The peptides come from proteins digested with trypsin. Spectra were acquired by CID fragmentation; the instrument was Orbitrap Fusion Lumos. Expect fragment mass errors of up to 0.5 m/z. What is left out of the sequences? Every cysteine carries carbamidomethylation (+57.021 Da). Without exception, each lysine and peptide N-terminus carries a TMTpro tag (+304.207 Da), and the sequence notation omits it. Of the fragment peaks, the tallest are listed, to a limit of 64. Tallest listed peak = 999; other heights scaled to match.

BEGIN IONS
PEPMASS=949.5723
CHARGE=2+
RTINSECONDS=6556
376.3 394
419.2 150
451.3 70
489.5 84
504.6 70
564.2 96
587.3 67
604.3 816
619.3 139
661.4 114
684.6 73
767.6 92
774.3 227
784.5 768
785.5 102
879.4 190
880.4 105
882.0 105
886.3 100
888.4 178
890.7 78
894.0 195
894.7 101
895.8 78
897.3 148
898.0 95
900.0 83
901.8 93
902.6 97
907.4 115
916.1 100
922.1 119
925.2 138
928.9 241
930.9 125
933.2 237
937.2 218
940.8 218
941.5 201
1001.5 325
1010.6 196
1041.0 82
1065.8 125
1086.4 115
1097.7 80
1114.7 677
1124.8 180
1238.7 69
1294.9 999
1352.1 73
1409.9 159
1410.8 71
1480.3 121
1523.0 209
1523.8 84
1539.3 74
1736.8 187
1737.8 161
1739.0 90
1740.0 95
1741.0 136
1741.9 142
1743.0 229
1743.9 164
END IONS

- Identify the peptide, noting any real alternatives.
    AIDGLNLLPTLLQGR, 0.99

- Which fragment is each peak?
  * 376.3 = b1
* 489.5 = b2
* 587.3 = b3-NH3
* 604.3 = b3
* 619.3 = y11(2+)
* 661.4 = b4
* 774.3 = b5
* 784.5 = y7
* 785.5 = y7 iso1
* 888.4 = b6
* 940.8 = precursor-H2O(2+)
* 1001.5 = b7
* 1010.6 = y9
* 1097.7 = b8-NH3
* 1114.7 = b8
* 1124.8 = y10
* 1294.9 = y12
* 1409.9 = y13
* 1410.8 = y13 iso1
* 1523.0 = y14
* 1523.8 = y14 iso1

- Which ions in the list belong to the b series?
  b1, b2, b3, b4, b5, b6, b7 and b8.